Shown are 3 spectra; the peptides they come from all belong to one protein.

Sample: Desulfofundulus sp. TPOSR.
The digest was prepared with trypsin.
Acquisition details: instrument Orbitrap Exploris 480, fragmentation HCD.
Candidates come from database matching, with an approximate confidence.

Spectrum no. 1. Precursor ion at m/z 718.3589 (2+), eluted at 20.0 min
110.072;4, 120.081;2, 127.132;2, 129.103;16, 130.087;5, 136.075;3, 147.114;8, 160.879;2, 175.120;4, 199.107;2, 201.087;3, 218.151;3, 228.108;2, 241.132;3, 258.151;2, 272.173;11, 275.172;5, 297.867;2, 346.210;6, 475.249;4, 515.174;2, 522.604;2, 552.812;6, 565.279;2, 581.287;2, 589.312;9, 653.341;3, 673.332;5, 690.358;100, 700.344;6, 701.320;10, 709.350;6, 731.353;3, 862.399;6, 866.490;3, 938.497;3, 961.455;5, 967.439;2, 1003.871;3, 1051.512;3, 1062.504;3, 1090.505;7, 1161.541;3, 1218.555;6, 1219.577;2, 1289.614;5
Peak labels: {"y1": 147.114, "y2": 218.151, "y3": 275.172, "y4": 346.210, "y5": 475.249, "b7": 731.353, "b8": 862.399, "b9": 961.455, "b10": 1090.505, "b11": 1161.541, "b12": 1218.555, "b13": 1289.614, "y1-H2O": 129.103, "y1-NH3": 130.087, "a10": 1062.504, "p-H2O++": 709.350}
Assignment: GTRDAVMMVEAGAK (0.99)

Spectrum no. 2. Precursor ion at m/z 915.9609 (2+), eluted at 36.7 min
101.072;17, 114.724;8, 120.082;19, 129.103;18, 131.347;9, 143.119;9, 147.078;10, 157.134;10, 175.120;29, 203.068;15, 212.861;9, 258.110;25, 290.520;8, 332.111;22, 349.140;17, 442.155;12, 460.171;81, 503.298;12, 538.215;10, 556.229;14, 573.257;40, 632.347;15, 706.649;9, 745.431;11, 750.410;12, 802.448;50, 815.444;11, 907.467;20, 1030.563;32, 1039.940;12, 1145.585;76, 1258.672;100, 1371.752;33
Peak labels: {"y1": 175.120, "y4": 503.298, "y5": 632.347, "y6": 745.431, "y7": 802.448, "y9": 1030.563, "y10": 1145.585, "y11": 1258.672, "y12": 1371.752, "y13++": 750.410, "b2": 203.068, "b3": 332.111, "b4": 460.171, "b5": 573.257, "b4-H2O": 442.155, "b5-NH3": 556.229, "int. EQ": 258.110, "imm Q": 101.072}
Assignment: SDEQILDDLGIEEAKR (0.99)

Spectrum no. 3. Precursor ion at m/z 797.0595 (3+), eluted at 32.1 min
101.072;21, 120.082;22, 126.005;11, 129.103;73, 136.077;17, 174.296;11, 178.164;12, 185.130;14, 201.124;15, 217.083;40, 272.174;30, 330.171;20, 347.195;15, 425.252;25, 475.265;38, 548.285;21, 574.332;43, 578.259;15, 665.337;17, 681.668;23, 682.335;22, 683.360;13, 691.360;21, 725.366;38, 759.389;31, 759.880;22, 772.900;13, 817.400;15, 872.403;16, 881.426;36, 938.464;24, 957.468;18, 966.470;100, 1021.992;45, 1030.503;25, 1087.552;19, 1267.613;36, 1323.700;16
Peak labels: {"y5": 475.265, "y6": 574.332, "y8++": 425.252, "y10++": 548.285, "y12": 1267.613, "y14++": 759.389, "y16++": 881.426, "y18++": 966.470, "y19++": 1030.503, "b2": 217.083, "b3": 330.171, "b8": 872.403, "b19++": 1021.992, "y13-NH3++": 682.335, "y18-H2O++": 957.468, "imm Q": 101.072, "imm F": 120.082}
Assignment: TDIQGIEDHLGDMDFKVAGTAR (0.99)

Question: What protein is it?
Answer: Polyribonucleotide nucleotidyltransferase (pnp, A0A1M6B5I4, Desulfofundulus thermosubterraneus).

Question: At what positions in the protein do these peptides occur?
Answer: GTRDAVMMVEAGAK (183-196), SDEQILDDLGIEEAKR (371-386), TDIQGIEDHLGDMDFKVAGTAR (490-511).

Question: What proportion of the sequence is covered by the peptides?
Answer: Sequence coverage: 52/731 residues, 7%.